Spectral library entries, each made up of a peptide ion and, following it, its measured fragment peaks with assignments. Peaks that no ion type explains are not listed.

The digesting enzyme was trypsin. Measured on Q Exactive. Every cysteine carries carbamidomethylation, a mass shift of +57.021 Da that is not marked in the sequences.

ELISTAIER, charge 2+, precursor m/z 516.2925
102.056 9 a1
112.087 3 immonium R-NH3
157.134 11 int AI-CO
158.093 6 y1-NH3
161.092 1 int ST-CO
171.077 8 int ST-H2O
173.093 1 int TA
173.129 4 int IS-CO
175.119 37 y1
183.113 3 int IS-H2O
185.129 7 int AI
189.087 2 int ST
199.181 16 int LI-CO
201.124 5 int IS
215.140 85 a2
225.124 10 b2-H2O
227.175 3 int LI
242.114 8 int STA-H2O
243.135 28 b2
260.125 6 int STA
287.136 8 y2-NH3
304.162 5 y2
338.207 4 b3-H2O
373.209 5 int ISTA
400.220 5 y3-NH3
417.247 14 y3
425.243 1 b4-H2O
488.284 23 y4
589.333 26 y5
658.350 5 y6-H2O
676.364 100 y6
789.448 48 y7
Posterior probability: 99%

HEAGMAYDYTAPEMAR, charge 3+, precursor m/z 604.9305
102.056 2 immonium E
104.053 4 immonium M
110.072 26 immonium H
112.087 1 immonium R-NH3
136.076 100 immonium Y
141.103 2 int AP-CO
158.093 6 y1-NH3
169.098 2 int AP
175.120 16 y1
199.108 6 int PE-CO
227.104 15 int PE
229.130 4 y2-NH3
239.115 5 a2
246.157 2 y2
249.099 4 b2-H2O
251.104 9 int YD-CO
267.110 17 b2
279.098 8 int YD
298.141 2 int APE
320.137 7 b3-H2O
338.145 4 b3
358.144 6 int PEM
360.172 3 y3-NH3
377.198 12 y3
395.168 6 b4
429.184 3 int APEM
498.214 3 a5
506.240 10 y4
526.208 15 b5
569.249 8 a6
586.267 5 y5-NH3
597.247 31 b6
603.294 72 y5
674.331 23 y6
760.310 6 b7
775.378 25 y7
875.339 26 b8
920.438 1 y8-H2O
938.440 7 y8
1053.466 2 y9
1121.428 1 b10-H2O
Posterior probability: 99%

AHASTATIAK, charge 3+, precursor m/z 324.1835
110.072 76 immonium H
129.103 60 y1-H2O
130.087 45 y1-NH3
147.113 57 y1
157.134 5 int IA-CO
181.109 20 a2
185.129 3 int IA
187.145 38 int TI-CO
197.129 6 int TI-H2O
200.140 12 y2-H2O
201.124 10 y2-NH3
209.104 100 b2
215.140 12 int TI
218.150 68 y2
262.131 8 b3-H2O
280.141 44 b3
296.133 1 int HAS
331.235 16 y3
349.163 9 b4-H2O
367.174 5 b4
397.182 2 int HAST
432.284 14 y4
440.227 1 a5
450.209 15 b5-H2O
468.221 8 b5
485.308 7 y5-H2O
521.247 3 b6-H2O
Posterior probability: 99%

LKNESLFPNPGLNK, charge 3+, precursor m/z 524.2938
120.081 100 immonium F
129.103 23 y1-H2O
130.087 7 y1-NH3
147.113 13 y1
242.187 2 b2
244.129 2 y2-NH3
261.156 8 y2
264.662 2 y5++
268.166 5 int PGL
370.210 2 y7++
374.239 1 y3
382.208 5 int NPGL
431.261 4 y4
511.286 2 y5-NH3
528.318 35 y5
554.295 2 b5-H2O
572.304 3 b5
642.357 2 y6
667.384 1 b6-H2O
685.389 1 b6
739.408 7 y7
Posterior probability: 99%

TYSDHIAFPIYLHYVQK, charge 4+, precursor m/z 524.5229
101.070 19 immonium Q
110.072 77 immonium H
120.081 86 immonium F
129.102 31 y1-H2O
130.087 16 y1-NH3
136.076 99 immonium Y
147.113 16 y1
183.149 19 int PI-CO
185.128 3 int IA
191.118 6 int AF-CO
211.144 16 int PI
219.114 5 int AF
223.156 7 int HI-CO
228.135 5 int VQ
237.124 100 a2
251.151 9 int HI
257.161 7 y2-H2O
258.145 17 y2-NH3
265.118 4 b2
273.133 3 int HY-CO
301.129 16 int HY
302.621 3 b5++
322.115 4 int SDH-H2O
340.125 32 int SDH
374.245 6 y3
400.199 5 int HYV
414.215 29 int YLH
453.208 8 int SDHI
503.187 6 int YSDH
528.256 6 int HYVQ
537.305 10 y4
580.828 4 y9++
586.222 5 b5-H2O
674.356 24 y5
787.437 14 y6
950.505 19 y7
1063.591 5 y8
Posterior probability: 99%